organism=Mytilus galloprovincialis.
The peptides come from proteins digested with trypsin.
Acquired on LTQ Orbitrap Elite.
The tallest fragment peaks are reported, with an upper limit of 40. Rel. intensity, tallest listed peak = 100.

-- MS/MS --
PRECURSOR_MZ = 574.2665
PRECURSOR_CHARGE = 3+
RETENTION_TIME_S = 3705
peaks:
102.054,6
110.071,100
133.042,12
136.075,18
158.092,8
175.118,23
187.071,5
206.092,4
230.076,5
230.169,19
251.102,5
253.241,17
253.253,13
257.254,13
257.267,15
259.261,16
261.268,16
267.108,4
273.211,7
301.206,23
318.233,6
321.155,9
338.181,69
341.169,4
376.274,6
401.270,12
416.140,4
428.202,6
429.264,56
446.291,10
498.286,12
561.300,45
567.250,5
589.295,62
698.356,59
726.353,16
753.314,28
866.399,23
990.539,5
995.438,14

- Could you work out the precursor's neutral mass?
  Subtract 1.00728 from the m/z and multiply the result by 3: 1719.778 Da.

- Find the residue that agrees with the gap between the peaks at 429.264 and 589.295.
  A gap of 160.031 fits cysteine (C) with carbamidomethylation, residue mass 160.031.

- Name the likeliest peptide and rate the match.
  {"(+229.16)-AQC(+57.02)HELGENDYR": "confident, 99%"}

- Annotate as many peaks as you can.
  102.054,Imm-E
110.071,Imm-H
133.042,Imm-C(cam)
136.075,Imm-Y
158.092,y(1)-NH3
175.118,y(1)
187.071,int GE
230.076,int ND
230.169,cleaved tag
267.108,int HE
273.211,a(1)
301.206,b(1)
321.155,y(2)-NH3
338.181,y(2)
401.270,a(2)
416.140,int GEND
428.202,b(5)²⁺
429.264,b(2)
561.300,a(3)
567.250,y(4)
589.295,b(3)
698.356,a(4)
726.353,b(4)
753.314,y(6)
866.399,y(7)
995.438,y(8)

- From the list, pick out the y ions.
  y1, y2, y4, y6, y7 and y8.

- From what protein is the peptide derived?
  Choline dehydrogenase (MGAL_10B004822, A0A8B6FLW8), residues 359 to 370.

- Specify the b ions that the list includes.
  b1, b2, b3, b4 and b5.